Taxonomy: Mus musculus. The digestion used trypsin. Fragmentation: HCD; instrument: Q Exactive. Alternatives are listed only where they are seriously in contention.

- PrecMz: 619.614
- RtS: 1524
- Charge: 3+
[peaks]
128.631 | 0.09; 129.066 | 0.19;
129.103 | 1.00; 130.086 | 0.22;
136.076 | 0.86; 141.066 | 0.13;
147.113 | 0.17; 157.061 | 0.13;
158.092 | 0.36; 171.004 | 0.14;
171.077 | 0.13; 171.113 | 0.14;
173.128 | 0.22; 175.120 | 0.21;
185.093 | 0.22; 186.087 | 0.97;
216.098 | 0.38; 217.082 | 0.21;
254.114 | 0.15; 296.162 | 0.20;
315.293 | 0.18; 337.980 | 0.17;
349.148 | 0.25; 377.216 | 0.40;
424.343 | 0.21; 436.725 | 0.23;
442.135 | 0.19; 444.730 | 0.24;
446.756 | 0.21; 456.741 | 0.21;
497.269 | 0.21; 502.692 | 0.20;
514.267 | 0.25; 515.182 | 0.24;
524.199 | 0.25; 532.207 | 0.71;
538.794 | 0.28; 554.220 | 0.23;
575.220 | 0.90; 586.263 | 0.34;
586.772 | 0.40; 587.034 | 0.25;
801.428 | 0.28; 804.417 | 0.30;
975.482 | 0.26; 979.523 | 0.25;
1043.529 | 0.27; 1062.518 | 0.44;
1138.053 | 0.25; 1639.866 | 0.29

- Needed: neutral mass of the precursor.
  Using (m/z − 1.00728) × 3, the mass is 1855.820 Da.

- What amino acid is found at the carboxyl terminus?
  R (arginine).

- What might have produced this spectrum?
  1. (cam)-AGYTTDESSSSSLHTTR (confidence 0.85)
2. something else (confidence 0.15)

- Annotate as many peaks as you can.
  175.120 (y1), 377.216 (y3), 514.267 (y4), 801.428 (y7), 444.730 (y8++), 975.482 (y9), 1062.518 (y10), 129.066 (b1), 186.087 (b2), 349.148 (b3), 158.092 (a2), 136.076 (immonium Y)

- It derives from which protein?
  RNA-binding protein FXR2 (Fxr2, Q9WVR4), residues 409 to 425.

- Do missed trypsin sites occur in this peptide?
  Missed cleavages: none.

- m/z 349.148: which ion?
  For m/z 349.148, the assignment is b3: the first 3 residues (AGY), charge 1+.